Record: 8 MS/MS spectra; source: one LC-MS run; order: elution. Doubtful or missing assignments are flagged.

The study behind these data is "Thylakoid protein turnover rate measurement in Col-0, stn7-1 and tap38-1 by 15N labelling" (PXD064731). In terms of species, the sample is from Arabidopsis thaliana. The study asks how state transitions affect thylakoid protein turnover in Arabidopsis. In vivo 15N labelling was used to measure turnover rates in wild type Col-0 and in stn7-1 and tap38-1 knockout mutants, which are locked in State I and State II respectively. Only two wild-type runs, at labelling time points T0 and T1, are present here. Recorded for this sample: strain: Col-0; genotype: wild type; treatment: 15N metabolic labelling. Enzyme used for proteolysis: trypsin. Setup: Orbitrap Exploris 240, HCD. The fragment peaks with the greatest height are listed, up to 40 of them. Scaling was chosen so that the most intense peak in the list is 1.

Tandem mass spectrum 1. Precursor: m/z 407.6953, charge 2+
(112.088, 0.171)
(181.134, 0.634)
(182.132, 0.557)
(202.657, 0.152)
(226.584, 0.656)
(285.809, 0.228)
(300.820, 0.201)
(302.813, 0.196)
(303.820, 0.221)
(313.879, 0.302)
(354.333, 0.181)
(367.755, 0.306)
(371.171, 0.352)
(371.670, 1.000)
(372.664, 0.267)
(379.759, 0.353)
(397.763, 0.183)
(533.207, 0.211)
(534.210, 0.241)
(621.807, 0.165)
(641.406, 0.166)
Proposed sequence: QANGPGDR
Estimated probability: 60%
Close rivals: none of these, probability 40%
Ion assignments: 371.171 b(4), 112.088 imm R-17

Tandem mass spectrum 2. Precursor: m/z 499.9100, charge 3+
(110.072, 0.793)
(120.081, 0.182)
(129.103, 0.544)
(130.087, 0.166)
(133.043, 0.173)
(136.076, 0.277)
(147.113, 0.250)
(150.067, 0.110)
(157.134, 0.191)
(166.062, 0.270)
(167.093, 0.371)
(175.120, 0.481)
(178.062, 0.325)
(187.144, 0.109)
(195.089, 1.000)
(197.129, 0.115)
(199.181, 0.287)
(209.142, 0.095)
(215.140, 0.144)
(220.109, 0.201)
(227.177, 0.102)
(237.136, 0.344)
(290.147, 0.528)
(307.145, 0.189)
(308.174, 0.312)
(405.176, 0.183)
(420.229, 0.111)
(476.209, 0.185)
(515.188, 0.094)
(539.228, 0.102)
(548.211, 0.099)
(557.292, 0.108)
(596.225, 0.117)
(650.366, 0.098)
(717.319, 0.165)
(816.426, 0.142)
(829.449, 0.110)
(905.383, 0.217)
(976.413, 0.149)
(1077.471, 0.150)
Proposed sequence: GHLLTAGMC[+57.0215]HLC[+57.0215]K
Estimated probability: 99%
Ion assignments: 195.089 b(2), 110.072 imm H, 129.103 y(1)-18, 167.093 a(2), 308.174 b(3), 199.181 int(LL-28), 147.113 y(1), 905.383 y(7), 307.145 y(2), 133.043 imm C(cam), 130.087 y(1)-17, 717.319 y(5), 1077.471 y(9), 976.413 y(8), 215.140 int(LT), 197.129 int(LT-18), 420.229 y(3), 187.144 int(LT-28), 557.292 y(4), 227.177 int(LL), 650.366 b(7)

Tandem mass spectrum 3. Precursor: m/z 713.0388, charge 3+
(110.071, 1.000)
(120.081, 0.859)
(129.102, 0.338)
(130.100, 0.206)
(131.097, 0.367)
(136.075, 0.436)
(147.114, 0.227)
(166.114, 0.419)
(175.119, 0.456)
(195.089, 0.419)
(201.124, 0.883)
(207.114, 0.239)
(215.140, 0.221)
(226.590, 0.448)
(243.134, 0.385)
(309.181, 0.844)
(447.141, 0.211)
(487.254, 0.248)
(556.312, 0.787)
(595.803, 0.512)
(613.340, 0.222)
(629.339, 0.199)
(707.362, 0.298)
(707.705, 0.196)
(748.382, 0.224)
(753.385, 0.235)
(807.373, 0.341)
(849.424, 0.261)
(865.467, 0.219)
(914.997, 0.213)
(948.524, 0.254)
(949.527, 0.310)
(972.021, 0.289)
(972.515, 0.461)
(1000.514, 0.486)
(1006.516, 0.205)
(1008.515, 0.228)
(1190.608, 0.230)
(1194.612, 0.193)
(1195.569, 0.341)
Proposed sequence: HGNVQLAC[+57.0215]ESLAQVALDRR
Estimated probability: 90%
Ion assignments: 110.071 imm H, 556.312 y(10)-17^2, 1000.514 y(18)^2, 972.515 y(17)^2 M+1, 175.119 y(1), 166.114 y(2)^2, 195.089 b(2), 707.362 parent-17^3, 972.021 y(17)^2, 613.340 y(5)-17, 865.467 y(15)^2, 914.997 y(16)^2, 629.339 y(11)^2

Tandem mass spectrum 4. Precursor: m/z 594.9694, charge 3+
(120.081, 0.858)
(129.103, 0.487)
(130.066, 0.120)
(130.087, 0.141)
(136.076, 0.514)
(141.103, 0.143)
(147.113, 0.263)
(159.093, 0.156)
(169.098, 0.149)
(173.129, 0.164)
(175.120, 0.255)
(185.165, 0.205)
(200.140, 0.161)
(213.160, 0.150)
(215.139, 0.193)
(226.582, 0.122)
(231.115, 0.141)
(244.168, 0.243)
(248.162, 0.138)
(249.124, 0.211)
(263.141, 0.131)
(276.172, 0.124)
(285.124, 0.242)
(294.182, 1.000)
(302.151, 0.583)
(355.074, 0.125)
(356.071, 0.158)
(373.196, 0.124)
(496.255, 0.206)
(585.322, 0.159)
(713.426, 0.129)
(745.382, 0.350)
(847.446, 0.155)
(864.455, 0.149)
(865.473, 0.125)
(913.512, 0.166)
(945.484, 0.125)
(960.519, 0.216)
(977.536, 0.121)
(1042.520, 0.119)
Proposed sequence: EKDLASPPAEPWWTR
Estimated probability: 90%
Ion assignments: 745.382 y(5), 175.120 y(1), 159.093 imm W, 373.196 y(5)^2, 276.172 y(2), 1042.520 y(8)

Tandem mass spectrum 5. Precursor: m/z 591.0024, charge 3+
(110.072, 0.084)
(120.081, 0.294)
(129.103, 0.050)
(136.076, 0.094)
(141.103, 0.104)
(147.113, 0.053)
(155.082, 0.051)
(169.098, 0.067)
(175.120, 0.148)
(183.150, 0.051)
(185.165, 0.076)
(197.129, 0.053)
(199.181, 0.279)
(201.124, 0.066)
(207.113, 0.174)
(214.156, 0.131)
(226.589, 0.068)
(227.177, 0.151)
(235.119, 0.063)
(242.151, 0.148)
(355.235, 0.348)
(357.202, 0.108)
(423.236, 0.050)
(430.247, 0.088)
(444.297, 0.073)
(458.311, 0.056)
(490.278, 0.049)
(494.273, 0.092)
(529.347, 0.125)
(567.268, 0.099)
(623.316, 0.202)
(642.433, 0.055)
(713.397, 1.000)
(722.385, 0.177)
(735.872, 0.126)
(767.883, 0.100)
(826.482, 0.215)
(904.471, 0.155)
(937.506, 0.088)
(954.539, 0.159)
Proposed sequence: APPPGLYSGTSTLALVAR
Estimated probability: 90%
Ion assignments: 175.120 y(1), 529.347 y(5), 141.103 a(2), 136.076 imm Y, 169.098 b(2), 458.311 y(4), 642.433 y(6)
Further peaks fit a co-eluting peptide: LLQLPGDLVGR/2 at m/z 590.86, with 227.177 b(2), 355.235 b(3), 444.297 y(4), 713.397 y(7), 826.482 y(8), 954.539 y(9)

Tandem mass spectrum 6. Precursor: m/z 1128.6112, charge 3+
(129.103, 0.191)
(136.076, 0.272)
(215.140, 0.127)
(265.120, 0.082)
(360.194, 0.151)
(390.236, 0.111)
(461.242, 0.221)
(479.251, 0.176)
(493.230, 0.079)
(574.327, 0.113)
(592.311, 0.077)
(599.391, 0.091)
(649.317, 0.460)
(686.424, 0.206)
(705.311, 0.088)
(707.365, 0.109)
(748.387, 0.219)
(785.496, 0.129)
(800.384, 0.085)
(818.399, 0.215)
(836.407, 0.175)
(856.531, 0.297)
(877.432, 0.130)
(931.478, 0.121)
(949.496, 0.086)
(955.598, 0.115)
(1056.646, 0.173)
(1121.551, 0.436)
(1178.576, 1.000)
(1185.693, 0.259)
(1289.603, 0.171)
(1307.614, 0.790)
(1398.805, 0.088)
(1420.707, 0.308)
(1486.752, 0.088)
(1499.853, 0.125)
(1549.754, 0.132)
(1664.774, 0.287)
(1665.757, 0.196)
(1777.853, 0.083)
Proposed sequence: LKPPFPANAGLYGC[+57.0215]PTTVTNVETVAVSPTILR
Estimated probability: 90%
Ion assignments: 856.531 y(8), 136.076 imm Y, 1185.693 y(11), 686.424 y(6), 1056.646 y(10), 785.496 y(7), 1499.853 y(14), 955.598 y(9), 599.391 y(5), 1398.805 y(13), 1486.752 b(14)
Further peaks fit a co-eluting peptide: LTYTLDEIEGPFEVGSDGSVK/2 at m/z 1128.56, with 215.140 b(2), 390.236 y(4), 479.251 b(4), 649.317 y(7), 707.365 b(6), 748.387 y(8), 836.407 b(7), 877.432 y(9), 949.496 b(8), 1121.551 y(11), 1178.576 y(12), 1307.614 y(13), 1420.707 y(14), 1549.754 y(15), 1664.774 y(16), 1777.853 y(17)

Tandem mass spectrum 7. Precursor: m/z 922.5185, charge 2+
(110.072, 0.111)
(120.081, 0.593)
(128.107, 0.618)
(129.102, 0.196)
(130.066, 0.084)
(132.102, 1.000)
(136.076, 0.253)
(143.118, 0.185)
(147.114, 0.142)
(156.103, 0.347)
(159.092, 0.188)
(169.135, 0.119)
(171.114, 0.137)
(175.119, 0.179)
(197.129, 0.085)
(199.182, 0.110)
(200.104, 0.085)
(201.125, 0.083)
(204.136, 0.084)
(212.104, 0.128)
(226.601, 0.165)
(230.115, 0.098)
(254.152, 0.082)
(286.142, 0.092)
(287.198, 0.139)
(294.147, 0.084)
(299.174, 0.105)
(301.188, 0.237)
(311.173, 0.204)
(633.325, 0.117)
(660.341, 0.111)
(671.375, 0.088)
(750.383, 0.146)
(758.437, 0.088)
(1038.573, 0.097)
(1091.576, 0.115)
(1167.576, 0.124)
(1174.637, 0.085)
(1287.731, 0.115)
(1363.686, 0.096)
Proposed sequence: NPVFVLSDTIAVEALQK
Estimated probability: 90%
Ion assignments: 120.081 imm F, 311.173 b(3), 129.102 y(1)-18, 147.114 y(1), 212.104 b(2), 1287.731 y(12), 758.437 y(7), 1174.637 y(11), 294.147 b(3)-17

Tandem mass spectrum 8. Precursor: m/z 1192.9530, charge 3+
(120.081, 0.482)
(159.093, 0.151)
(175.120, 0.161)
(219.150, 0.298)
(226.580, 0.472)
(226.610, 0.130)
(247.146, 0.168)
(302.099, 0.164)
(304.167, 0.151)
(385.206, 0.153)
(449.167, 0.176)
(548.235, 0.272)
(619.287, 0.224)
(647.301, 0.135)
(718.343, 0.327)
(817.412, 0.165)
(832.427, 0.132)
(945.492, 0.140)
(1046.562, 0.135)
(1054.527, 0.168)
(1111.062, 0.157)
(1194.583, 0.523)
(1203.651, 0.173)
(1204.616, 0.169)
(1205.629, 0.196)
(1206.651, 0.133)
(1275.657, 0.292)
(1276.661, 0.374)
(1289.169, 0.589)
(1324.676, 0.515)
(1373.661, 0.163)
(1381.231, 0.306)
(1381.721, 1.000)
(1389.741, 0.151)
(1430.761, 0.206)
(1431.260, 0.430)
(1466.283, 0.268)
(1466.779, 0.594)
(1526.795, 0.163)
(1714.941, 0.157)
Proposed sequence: VFGEDVAVLAGDALLSFAFEHLASATSSDVVSPVR
Estimated probability: 90%
Ion assignments: 120.081 imm F, 1276.661 y(13) M+1, 718.343 b(7), 219.150 a(2), 1275.657 y(13), 548.235 b(5), 1205.629 y(12) M+1, 449.167 int(FGED), 1204.616 y(12), 247.146 b(2), 817.412 b(8), 302.099 int(GED), 175.120 y(1), 385.206 int(DVAV), 304.167 b(3), 945.492 y(9), 1046.562 y(10), 647.301 b(6)